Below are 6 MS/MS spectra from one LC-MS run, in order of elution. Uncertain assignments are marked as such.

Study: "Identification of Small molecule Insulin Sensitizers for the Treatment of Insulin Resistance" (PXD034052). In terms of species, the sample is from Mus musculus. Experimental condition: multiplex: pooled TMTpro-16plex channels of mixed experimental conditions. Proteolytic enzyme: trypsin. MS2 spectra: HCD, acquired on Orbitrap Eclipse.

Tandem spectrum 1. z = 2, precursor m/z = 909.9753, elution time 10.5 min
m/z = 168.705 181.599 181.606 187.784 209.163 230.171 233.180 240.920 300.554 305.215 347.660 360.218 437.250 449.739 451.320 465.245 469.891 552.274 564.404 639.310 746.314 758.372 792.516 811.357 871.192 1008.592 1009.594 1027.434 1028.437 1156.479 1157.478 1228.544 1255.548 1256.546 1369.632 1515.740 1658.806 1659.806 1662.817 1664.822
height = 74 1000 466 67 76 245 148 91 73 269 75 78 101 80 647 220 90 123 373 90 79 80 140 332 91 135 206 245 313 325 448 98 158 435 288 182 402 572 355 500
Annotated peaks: {"451.320": "y1 +K[TMTpro]", "564.404": "y2 +L", "792.516": "y4 +EV", "1008.592": "y6 +TD", "465.245": "b1 +[TMTpro]-C[Carbamidomethyl]", "552.274": "b2 +S", "639.310": "b3 +S", "811.357": "b5 +GD", "1027.434": "b7 +TD", "1156.479": "b8 +E", "1255.548": "b9 +V", "437.250": "a1", "305.215": "whole tag", "1028.437": "b7 isotope", "1157.478": "b8 isotope"}
Top hit: [TMTpro]-C[Carbamidomethyl]SSGDTDEVLK[TMTpro] (prob. 0.99)
Modified residues: a TMTpro tag on the N-terminus, carbamidomethylation on C1 and a TMTpro tag on K11
Precursor mass error: +1.9 ppm
Matched intensity: 40%
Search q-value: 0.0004

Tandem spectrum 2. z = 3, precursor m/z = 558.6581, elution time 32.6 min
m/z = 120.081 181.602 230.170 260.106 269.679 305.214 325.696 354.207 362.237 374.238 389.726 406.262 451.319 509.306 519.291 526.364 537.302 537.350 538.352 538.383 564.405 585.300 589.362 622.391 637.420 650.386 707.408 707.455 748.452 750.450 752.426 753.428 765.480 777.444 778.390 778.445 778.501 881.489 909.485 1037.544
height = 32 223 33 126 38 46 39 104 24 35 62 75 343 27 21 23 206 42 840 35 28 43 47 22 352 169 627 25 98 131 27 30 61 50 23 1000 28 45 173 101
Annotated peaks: {"451.319": "y1 +K[TMTpro]", "538.352": "y2 +S", "269.679": "y2^2", "637.420": "y3 +V", "765.480": "y4 +Q", "406.262": "b1 +[TMTpro]-T", "537.302": "b2 +M", "650.386": "b3 +L", "707.408": "b4 +G", "778.445": "b5 +A", "909.485": "b6 +M", "1037.544": "b7 +Q", "748.452": "y4-17", "374.238": "y4-18^2", "519.291": "b2-18", "509.306": "a2", "622.391": "a3", "750.450": "a5", "881.489": "a6", "260.106": "MQ internal", "305.214": "whole tag"}
Top hit: [TMTpro]-TMLGAMQVSK[TMTpro] (prob. 0.99)
Modified residues: a TMTpro tag on the N-terminus and a TMTpro tag on K10
Precursor mass error: +1.4 ppm
Matched intensity: 83%
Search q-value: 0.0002

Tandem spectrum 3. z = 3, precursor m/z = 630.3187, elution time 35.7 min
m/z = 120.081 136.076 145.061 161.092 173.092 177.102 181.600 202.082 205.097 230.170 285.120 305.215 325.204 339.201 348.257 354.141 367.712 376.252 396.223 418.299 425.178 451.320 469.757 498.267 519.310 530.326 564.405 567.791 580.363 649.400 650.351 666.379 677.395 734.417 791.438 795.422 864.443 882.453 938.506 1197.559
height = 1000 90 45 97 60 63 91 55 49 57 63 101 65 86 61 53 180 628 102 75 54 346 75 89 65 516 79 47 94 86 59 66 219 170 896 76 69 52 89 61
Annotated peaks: {"161.092": "y2 +AA", "376.252": "b1 +[TMTpro]-A", "530.326": "b3 +PG", "677.395": "b4 +F", "734.417": "b5 +G", "791.438": "b6 +G", "938.506": "b7 +F", "348.257": "a1", "649.400": "a4", "145.061": "GS internal", "173.092": "TA internal", "177.102": "GF-28 internal", "202.082": "SGG internal", "205.097": "GF internal", "120.081": "imm. F", "305.215": "whole tag"}
Top hit: [TMTpro]-APGFGGFGSSAVSGGSTAA (prob. 0.90)
Modified residues: a TMTpro tag on the N-terminus
Precursor mass error: +2.9 ppm
Matched intensity: 66%
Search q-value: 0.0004

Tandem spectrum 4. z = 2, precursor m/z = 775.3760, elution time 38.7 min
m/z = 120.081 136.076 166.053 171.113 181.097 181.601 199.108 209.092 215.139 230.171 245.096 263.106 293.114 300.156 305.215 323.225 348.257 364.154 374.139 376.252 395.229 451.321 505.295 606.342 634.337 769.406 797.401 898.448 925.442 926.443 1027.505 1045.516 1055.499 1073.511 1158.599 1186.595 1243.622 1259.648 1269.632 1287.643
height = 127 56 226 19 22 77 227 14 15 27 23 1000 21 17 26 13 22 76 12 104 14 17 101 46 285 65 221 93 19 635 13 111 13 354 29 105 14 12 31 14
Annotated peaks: {"166.053": "y1 +M[Oxidation]", "263.106": "y2 +P", "364.154": "y3 +T", "376.252": "b1 +[TMTpro]-A", "505.295": "b2 +E", "634.337": "b3 +E", "797.401": "b4 +Y", "926.443": "b5 +E", "1073.511": "b6 +F", "1186.595": "b7 +L", "1287.643": "b8 +T", "199.108": "y2-64", "245.096": "y2-18", "300.156": "y3-64", "1055.499": "b6-18", "1269.632": "b8-18", "348.257": "a1", "606.342": "a3", "769.406": "a4", "898.448": "a5", "1045.516": "a6", "1158.599": "a7", "1259.648": "a8", "215.139": "LT internal", "293.114": "EY internal", "120.081": "imm. F", "136.076": "imm. Y", "305.215": "whole tag"}
Top hit: [TMTpro]-AEEYEFLTPM[Oxidation] (prob. 0.98)
Modified residues: a TMTpro tag on the N-terminus and oxidation on M10
Precursor mass error: +2.1 ppm
Matched intensity: 94%
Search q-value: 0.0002

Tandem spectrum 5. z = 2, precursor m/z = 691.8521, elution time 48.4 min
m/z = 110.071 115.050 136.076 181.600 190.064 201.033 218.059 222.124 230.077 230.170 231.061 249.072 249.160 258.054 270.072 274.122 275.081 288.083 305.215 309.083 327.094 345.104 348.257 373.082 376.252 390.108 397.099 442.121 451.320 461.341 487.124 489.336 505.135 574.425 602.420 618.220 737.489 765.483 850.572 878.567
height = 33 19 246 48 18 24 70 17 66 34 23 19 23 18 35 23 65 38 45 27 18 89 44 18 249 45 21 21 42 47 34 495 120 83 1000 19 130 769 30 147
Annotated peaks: {"231.061": "y2 +D[Dehydrated]D", "288.083": "y3 +G", "345.104": "y4 +G", "505.135": "y5 +C[Carbamidomethyl]", "618.220": "y6 +L", "376.252": "b1 +[TMTpro]-A", "489.336": "b2 +L", "602.420": "b3 +L", "765.483": "b4 +Y", "878.567": "b5 +L", "270.072": "y3-18", "327.094": "y4-18", "487.124": "y5-18", "348.257": "a1", "461.341": "a2", "574.425": "a3", "737.489": "a4", "850.572": "a5", "115.050": "GG internal", "190.064": "C[Carbamidomethyl]G-28 internal", "218.059": "C[Carbamidomethyl]G internal", "274.122": "LC[Carbamidomethyl] internal", "275.081": "C[Carbamidomethyl]GG internal", "136.076": "imm. Y", "305.215": "whole tag"}
Top hit: [TMTpro]-ALLYLC[Carbamidomethyl]GGD[Dehydrated]D (prob. 0.40); else [TMTpro]-ALLYLC[Carbamidomethyl]GGDD[Dehydrated] (prob. 0.40)

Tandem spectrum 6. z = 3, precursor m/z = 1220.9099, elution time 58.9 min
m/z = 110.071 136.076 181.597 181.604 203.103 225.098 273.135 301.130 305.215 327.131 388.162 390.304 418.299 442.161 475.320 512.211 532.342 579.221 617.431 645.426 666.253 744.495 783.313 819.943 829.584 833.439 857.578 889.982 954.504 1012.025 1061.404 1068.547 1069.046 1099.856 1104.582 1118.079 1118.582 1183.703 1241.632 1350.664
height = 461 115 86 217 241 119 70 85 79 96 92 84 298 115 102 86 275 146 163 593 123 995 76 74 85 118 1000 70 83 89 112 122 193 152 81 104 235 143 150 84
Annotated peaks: {"203.103": "y2 +PS", "418.299": "b1 +[TMTpro]-L", "475.320": "b2 +G", "532.342": "b3 +G", "645.426": "b4 +I", "744.495": "b5 +V", "857.578": "b6 +L", "1183.703": "b9 +PND", "833.439": "b13^2", "889.982": "b14^2 +L", "954.504": "b15^2 +E", "1068.547": "b17^2 +NN", "1118.079": "b18^2 +V", "1241.632": "b20-17^2", "1350.664": "b22-17^2", "390.304": "a1", "617.431": "a4", "829.584": "a6", "225.098": "SH internal", "273.135": "HY-28 internal", "301.130": "HY internal", "327.131": "PND internal", "388.162": "SHY internal", "442.161": "YYD internal", "512.211": "PNDGQ internal", "579.221": "HYYD internal", "110.071": "imm. H", "136.076": "imm. Y", "305.215": "whole tag", "1069.046": "b17^2 isotope", "1118.582": "b18^2 isotope"}
Top hit: [TMTpro]-LGGIVLPNDGQC[Carbamidomethyl]HLENNVYTMSHYYDYPS (prob. 0.90)
Modified residues: a TMTpro tag on the N-terminus and carbamidomethylation on C12
Precursor mass error: +2.5 ppm
Matched intensity: 87%
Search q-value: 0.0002